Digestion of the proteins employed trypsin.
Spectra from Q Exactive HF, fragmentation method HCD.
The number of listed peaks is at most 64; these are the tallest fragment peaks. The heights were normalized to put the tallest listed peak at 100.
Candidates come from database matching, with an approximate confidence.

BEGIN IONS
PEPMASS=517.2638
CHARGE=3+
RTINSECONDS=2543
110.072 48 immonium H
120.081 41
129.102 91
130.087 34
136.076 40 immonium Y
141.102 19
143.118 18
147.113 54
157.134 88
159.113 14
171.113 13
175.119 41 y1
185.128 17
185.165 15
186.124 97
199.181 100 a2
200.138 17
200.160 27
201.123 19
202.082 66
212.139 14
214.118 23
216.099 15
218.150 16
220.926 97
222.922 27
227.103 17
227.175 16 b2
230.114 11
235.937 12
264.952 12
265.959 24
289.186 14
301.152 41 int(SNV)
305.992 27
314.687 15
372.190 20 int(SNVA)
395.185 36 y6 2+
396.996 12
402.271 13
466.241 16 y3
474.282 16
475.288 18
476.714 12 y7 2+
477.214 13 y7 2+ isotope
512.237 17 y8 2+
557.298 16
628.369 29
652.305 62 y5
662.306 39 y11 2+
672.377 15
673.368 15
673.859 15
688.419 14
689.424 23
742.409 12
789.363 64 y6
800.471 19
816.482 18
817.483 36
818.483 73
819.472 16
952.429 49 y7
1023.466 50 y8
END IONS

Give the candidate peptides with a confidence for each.
IISNVAYHGEYQR
Match confidence: very high
Next best: none found

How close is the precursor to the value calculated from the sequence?
Theoretical m/z = 517.2634, thus error = +0.7 ppm.

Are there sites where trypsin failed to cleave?
Missed sites: 0.